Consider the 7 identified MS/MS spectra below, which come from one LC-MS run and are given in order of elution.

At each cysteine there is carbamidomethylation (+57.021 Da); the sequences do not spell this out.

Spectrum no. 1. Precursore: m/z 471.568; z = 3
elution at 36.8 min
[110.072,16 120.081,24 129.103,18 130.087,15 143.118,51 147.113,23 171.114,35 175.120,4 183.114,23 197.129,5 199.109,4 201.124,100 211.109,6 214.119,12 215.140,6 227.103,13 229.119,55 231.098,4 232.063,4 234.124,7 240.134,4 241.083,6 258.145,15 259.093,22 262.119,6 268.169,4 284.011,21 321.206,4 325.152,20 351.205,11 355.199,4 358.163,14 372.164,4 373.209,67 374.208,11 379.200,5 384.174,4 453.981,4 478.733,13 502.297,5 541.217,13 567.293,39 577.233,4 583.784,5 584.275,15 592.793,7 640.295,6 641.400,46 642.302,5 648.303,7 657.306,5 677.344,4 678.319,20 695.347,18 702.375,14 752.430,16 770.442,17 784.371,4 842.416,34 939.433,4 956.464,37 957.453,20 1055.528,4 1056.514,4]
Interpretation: VEEVNFQGHPEK (almost certain, 99%)
Theoretical neutral mass: 1411.6732 Da
Matched intensity: 63%
Protein: Calpain-8 (CAPN8, A6NHC0)
Measured neutral mass: 1411.682 Da
Fragment matches:
| m/z | ion |
|---|---|
| 201.124 | a2 |
| 373.209 | y3 |
| 229.119 | b2 |
| 567.293 | y5 |
| 956.464 | y8 |
| 842.416 | y7 |
| 120.081 | imm(F) |
| 147.113 | y1 |
| 259.093 | internal-EE |
| 678.319 | y6-NH3 |
| 129.103 | y1-H2O |
| 695.347 | y6 |
| 110.072 | imm(H) |
| 584.275 | y10-NH3²⁺ |
| 130.087 | y1-NH3 |
| 258.145 | y2-H2O |
| 358.163 | b3 |
| 227.103 | internal-PE |
| 478.733 | y8²⁺ |
| 214.119 | internal-VN |
| 648.303 | y11-H2O²⁺ |
| 592.793 | y10²⁺ |
| 234.124 | internal-NF-CO |
| 241.083 | internal-EE-H2O |
| 211.109 | b2-H2O |
| 262.119 | internal-NF |
| 657.306 | y11²⁺ |
| 583.784 | y10-H2O²⁺ |
| 199.109 | internal-PE-CO |
| 939.433 | y8-NH3 |
| 677.344 | y6-H2O |
| 231.098 | internal-EE-CO |
| 355.199 | y3-H2O |
| 1055.528 | y9 |

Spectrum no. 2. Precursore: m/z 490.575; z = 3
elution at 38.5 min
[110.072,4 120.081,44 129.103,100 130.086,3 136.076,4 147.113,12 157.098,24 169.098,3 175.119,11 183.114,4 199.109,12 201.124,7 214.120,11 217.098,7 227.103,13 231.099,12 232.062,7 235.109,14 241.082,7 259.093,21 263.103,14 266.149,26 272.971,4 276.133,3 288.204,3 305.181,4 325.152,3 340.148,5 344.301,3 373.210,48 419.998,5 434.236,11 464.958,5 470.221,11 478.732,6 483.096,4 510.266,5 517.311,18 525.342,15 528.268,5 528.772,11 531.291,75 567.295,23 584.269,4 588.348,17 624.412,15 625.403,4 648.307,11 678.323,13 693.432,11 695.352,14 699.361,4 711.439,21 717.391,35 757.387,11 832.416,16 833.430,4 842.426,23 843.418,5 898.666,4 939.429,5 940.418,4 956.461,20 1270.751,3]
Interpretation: GVEEVNFQGHPEK (almost certain, 99%)
Theoretical neutral mass: 1468.6947 Da
Matched intensity: 52%
Protein: Calpain-8 (CAPN8, A6NHC0)
Measured neutral mass: 1468.703 Da
Fragment matches:
| m/z | ion |
|---|---|
| 129.103 | a2 |
| 373.210 | y3 |
| 120.081 | imm(F) |
| 157.098 | b2 |
| 567.295 | y5 |
| 842.426 | y7 |
| 259.093 | internal-EE |
| 956.461 | y8 |
| 695.352 | y6 |
| 678.323 | y6-NH3 |
| 227.103 | internal-PE |
| 231.099 | internal-EE-CO |
| 199.109 | internal-PE-CO |
| 147.113 | y1 |
| 470.221 | y8-NH3²⁺ |
| 648.307 | y11-H2O²⁺ |
| 214.120 | internal-VN |
| 241.082 | internal-EE-H2O |
| 478.732 | y8²⁺ |
| 939.429 | y8-NH3 |
| 528.268 | y9²⁺ |
| 510.266 | y4 |
| 584.269 | y10-NH3²⁺ |
| 110.072 | imm(H) |
| 276.133 | internal-FQ |
| 130.086 | y1-NH3 |

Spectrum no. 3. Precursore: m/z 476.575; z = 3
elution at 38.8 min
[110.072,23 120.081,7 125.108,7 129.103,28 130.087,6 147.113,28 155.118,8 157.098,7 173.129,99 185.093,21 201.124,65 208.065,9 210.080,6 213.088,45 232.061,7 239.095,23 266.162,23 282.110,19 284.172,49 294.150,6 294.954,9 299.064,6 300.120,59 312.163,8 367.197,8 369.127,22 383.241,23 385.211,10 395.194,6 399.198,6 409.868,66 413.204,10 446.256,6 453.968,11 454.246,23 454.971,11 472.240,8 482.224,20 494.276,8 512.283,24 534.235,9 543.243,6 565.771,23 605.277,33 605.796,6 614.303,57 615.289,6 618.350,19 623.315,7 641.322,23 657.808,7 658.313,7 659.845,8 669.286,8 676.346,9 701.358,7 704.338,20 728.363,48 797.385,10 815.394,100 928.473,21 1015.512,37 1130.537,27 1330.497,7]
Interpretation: LSPDSLSSEEVHK (almost certain, 99%)
Theoretical neutral mass: 1426.6940 Da
Matched intensity: 77%
Protein: Calpain-8 (CAPN8, A6NHC0)
Measured neutral mass: 1426.703 Da
Fragment matches:
| m/z | ion |
|---|---|
| 815.394 | y7 |
| 173.129 | a2 |
| 409.868 | y11³⁺ |
| 201.124 | b2 |
| 300.120 | internal-SPD |
| 614.303 | y11²⁺ |
| 284.172 | y2 |
| 728.363 | y6 |
| 213.088 | internal-PD |
| 1015.512 | y9 |
| 129.103 | y1-H2O |
| 147.113 | y1 |
| 1130.537 | y10 |
| 512.283 | y4 |
| 383.241 | y3 |
| 641.322 | y5 |
| 565.771 | y10²⁺ |
| 110.072 | imm(H) |
| 266.162 | y2-H2O |
| 185.093 | internal-SP |
| 928.473 | y8 |
| 482.224 | b5-H2O |
| 282.110 | internal-SPD-H2O |
| 385.211 | a4 |
| 413.204 | b4 |
| 797.385 | y7-H2O |
| 312.163 | y5-H2O²⁺ |
| 494.276 | y4-H2O |
| 623.315 | y5-H2O |
| 157.098 | internal-SP-CO |
| 658.313 | y12²⁺+i |
| 657.808 | y12²⁺ |
| 395.194 | b4-H2O |
| 130.087 | y1-NH3 |
| 399.198 | y7-H2O²⁺ |

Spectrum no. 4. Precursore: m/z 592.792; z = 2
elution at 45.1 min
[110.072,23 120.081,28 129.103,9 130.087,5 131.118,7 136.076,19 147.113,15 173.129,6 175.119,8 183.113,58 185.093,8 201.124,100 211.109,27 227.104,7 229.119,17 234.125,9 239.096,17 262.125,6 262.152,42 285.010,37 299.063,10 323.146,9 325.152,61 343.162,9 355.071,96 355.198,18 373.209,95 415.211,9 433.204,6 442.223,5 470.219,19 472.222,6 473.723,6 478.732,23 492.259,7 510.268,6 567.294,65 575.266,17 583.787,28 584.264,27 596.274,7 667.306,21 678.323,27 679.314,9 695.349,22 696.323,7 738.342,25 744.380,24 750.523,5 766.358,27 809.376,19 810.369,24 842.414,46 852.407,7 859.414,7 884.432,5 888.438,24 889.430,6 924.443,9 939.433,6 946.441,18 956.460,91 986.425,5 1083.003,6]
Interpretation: EVNFQGHPEK (almost certain, 99%)
Theoretical neutral mass: 1183.5622 Da
Matched intensity: 54%
Protein: Calpain-8 (CAPN8, A6NHC0)
Measured neutral mass: 1183.569 Da
Fragment matches:
| m/z | ion |
|---|---|
| 201.124 | a2 |
| 373.209 | y3 |
| 956.460 | y8 |
| 567.294 | y5 |
| 325.152 | b3-H2O |
| 842.414 | y7 |
| 583.787 | precursor-H2O²⁺ |
| 120.081 | imm(F) |
| 678.323 | y6-NH3 |
| 211.109 | b2-H2O |
| 478.732 | y8²⁺ |
| 110.072 | imm(H) |
| 695.349 | y6 |
| 470.219 | y8-NH3²⁺ |
| 355.198 | y3-H2O |
| 229.119 | b2 |
| 147.113 | y1 |
| 129.103 | y1-H2O |
| 343.162 | b3 |
| 323.146 | internal-QGH |
| 492.259 | y4-H2O |
| 227.104 | internal-PE |
| 939.433 | y8-NH3 |
| 472.222 | b4-H2O |
| 510.268 | y4 |
| 130.087 | y1-NH3 |

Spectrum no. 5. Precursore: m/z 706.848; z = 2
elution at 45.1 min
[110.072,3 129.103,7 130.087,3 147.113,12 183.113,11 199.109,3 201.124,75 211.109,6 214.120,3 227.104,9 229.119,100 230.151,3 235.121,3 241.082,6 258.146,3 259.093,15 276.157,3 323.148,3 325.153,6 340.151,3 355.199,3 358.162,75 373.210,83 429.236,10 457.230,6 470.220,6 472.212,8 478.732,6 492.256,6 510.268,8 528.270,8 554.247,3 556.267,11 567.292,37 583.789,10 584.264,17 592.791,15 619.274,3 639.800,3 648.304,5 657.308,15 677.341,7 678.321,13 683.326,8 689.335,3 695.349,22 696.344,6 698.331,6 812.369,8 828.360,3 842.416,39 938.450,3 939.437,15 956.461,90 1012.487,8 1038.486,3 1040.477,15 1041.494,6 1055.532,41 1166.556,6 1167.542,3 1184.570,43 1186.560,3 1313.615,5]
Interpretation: VEEVNFQGHPEK (almost certain, 99%)
Theoretical neutral mass: 1411.6732 Da
Matched intensity: 90%
Protein: Calpain-8 (CAPN8, A6NHC0)
Measured neutral mass: 1411.681 Da
Fragment matches:
| m/z | ion |
|---|---|
| 229.119 | b2 |
| 956.461 | y8 |
| 373.210 | y3 |
| 201.124 | a2 |
| 358.162 | b3 |
| 1184.570 | y10 |
| 1055.532 | y9 |
| 842.416 | y7 |
| 567.292 | y5 |
| 695.349 | y6 |
| 1040.477 | b9 |
| 939.437 | y8-NH3 |
| 657.308 | y11²⁺ |
| 259.093 | internal-EE |
| 592.791 | y10²⁺ |
| 678.321 | y6-NH3 |
| 147.113 | y1 |
| 583.789 | y10-H2O²⁺ |
| 429.236 | a4 |
| 227.104 | internal-PE |
| 528.270 | y9²⁺ |
| 1012.487 | a9 |
| 510.268 | y4 |
| 129.103 | y1-H2O |
| 677.341 | y6-H2O |
| 470.220 | y8-NH3²⁺ |
| 478.732 | y8²⁺ |
| 457.230 | b4 |
| 698.331 | precursor-NH3²⁺ |
| 211.109 | b2-H2O |
| 241.082 | internal-EE-H2O |
| 1166.556 | y10-H2O |
| 492.256 | y4-H2O |
| 1313.615 | y11 |
| 648.304 | y11-H2O²⁺ |
| 355.199 | y3-H2O |
| 1167.542 | y10-NH3 |
| 258.146 | y2-H2O |
| 110.072 | imm(H) |
| 130.087 | y1-NH3 |
| 554.247 | b5-NH3 |
| 323.148 | internal-QGH |
| 340.151 | b3-H2O |
| 214.120 | internal-VN |
| 938.450 | y8-H2O |
| 199.109 | internal-PE-CO |
| 235.121 | internal-HP |
| 276.157 | y2 |

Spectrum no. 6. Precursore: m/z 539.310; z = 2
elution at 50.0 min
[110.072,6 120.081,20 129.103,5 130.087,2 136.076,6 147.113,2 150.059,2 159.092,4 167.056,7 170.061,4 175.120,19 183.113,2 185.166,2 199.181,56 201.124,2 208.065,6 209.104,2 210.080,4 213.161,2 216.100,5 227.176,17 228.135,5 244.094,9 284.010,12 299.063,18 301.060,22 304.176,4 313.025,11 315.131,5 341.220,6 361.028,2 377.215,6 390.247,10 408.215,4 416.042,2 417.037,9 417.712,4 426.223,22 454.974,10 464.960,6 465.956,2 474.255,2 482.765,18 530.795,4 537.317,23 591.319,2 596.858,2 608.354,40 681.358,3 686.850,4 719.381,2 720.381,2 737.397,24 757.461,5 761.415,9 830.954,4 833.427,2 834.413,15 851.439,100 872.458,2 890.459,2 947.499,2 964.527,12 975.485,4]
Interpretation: LLNEAFSKR (almost certain, 99%)
Theoretical neutral mass: 1076.5978 Da
Matched intensity: 67%
Protein: Calpain-8 (CAPN8, A6NHC0)
Measured neutral mass: 1076.605 Da
Fragment matches:
| m/z | ion |
|---|---|
| 851.439 | y7 |
| 199.181 | a2 |
| 608.354 | y5 |
| 737.397 | y6 |
| 537.317 | y4 |
| 426.223 | y7²⁺ |
| 120.081 | imm(F) |
| 175.120 | y1 |
| 482.765 | y8²⁺ |
| 227.176 | b2 |
| 834.413 | y7-NH3 |
| 964.527 | y8 |
| 390.247 | y3 |
| 244.094 | internal-NE |
| 341.220 | b3 |
| 315.131 | internal-NEA |
| 228.135 | internal-LN |
| 216.100 | internal-NE-CO |
| 530.795 | precursor-NH3²⁺ |
| 417.712 | y7-NH3²⁺ |
| 474.255 | y8-NH3²⁺ |
| 947.499 | y8-NH3 |
| 719.381 | y6-H2O |
| 833.427 | y7-H2O |

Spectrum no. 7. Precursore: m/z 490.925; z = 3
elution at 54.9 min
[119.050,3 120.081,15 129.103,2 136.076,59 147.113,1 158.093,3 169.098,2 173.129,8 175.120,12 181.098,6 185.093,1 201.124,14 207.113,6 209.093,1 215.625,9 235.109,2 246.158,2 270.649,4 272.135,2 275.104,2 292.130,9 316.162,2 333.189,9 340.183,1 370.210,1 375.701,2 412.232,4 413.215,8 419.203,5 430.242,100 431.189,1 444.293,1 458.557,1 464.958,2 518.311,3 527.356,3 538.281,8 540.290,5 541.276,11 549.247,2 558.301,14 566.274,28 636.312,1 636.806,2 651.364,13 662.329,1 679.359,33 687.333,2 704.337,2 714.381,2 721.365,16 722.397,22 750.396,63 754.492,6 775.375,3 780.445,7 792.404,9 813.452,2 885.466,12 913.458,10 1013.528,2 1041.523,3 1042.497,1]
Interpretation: RDFFLAYQPSAR (almost certain, 99%)
Theoretical neutral mass: 1469.7415 Da
Matched intensity: 87%
Protein: Calpain-8 (CAPN8, A6NHC0)
Measured neutral mass: 1469.753 Da
Fragment matches:
| m/z | ion |
|---|---|
| 430.242 | y4 |
| 750.396 | b6 |
| 136.076 | imm(Y) |
| 679.359 | b5 |
| 566.274 | b4 |
| 722.397 | a6 |
| 721.365 | y6 |
| 120.081 | imm(F) |
| 558.301 | y5 |
| 651.364 | a5 |
| 175.120 | y1 |
| 885.466 | a7 |
| 541.276 | y5-NH3 |
| 913.458 | b7 |
| 792.404 | y7 |
| 292.130 | internal-YQ |
| 333.189 | y3 |
| 215.625 | y4²⁺ |
| 538.281 | a4 |
| 413.215 | y4-NH3 |
| 207.113 | y4-NH3²⁺ |
| 419.203 | b3 |
| 540.290 | y5-H2O |
| 270.649 | y5-H2O²⁺ |
| 412.232 | y4-H2O |
| 775.375 | y7-NH3 |
| 1041.523 | b8 |
| 158.093 | y1-NH3 |
| 1013.528 | a8 |
| 235.109 | internal-AY |
| 246.158 | y2 |
| 704.337 | y6-NH3 |
| 549.247 | b4-NH3 |
| 316.162 | y3-NH3 |
| 272.135 | b2 |
| 375.701 | b6²⁺ |
| 185.093 | internal-PS |
| 340.183 | b5²⁺ |
| 662.329 | b5-NH3 |

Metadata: The sample derives from Homo sapiens. The fragmentation method was HCD.